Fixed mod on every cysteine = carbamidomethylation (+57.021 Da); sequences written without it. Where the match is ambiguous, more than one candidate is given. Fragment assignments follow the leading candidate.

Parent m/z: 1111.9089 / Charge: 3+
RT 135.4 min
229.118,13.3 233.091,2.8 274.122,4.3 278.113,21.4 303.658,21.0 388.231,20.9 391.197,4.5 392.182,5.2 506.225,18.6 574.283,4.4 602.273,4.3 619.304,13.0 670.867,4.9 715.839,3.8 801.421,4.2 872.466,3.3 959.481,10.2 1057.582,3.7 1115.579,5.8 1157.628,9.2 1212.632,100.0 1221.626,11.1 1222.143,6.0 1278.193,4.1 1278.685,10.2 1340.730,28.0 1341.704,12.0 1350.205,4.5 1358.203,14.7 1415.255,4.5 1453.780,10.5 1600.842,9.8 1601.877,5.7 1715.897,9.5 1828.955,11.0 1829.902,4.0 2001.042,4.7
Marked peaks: [(229.12, "b2"), (274.12, "int(IC)"), (278.11, "int(YN)"), (388.23, "y4"), (391.20, "int(IYN)"), (392.18, "b3"), (506.23, "b4"), (602.27, "b5-NH3"), (619.30, "b5"), (670.87, "y14^2"), (801.42, "y8"), (872.47, "y9"), (959.48, "y10"), (1057.58, "y21^2"), (1115.58, "y12"), (1212.63, "y13"), (1278.19, "y25^2"), (1278.69, "y25^2 M+1"), (1340.73, "y14"), (1358.20, "y26^2"), (1600.84, "y30-H2O^2"), (1715.90, "y17"), (2001.04, "y20")]
Ranking:
1) DIYNICLEAQLTALDFIKPGVSAAQVDAAAR: near certain, 99%
Molecular formula: C147H237N39O47S; Precursor error: -0.8 ppm; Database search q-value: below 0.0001; Measured neutral mass: 3332.705 Da; Order taken from the database: D1-I2, L7-Q10, T12-L14, D15-I17, G20-V21, A24-D27, A28-R31

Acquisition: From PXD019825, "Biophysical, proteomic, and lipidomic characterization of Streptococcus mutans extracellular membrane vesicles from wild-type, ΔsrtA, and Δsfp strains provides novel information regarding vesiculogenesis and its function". Source organism: Streptococcus mutans serotype C. Conditions of this sample: material: cytoplasmic membrane; medium: Terleckyj defined medium; genotype: wild type. Digest: trypsin. Recorded on Q Exactive HF.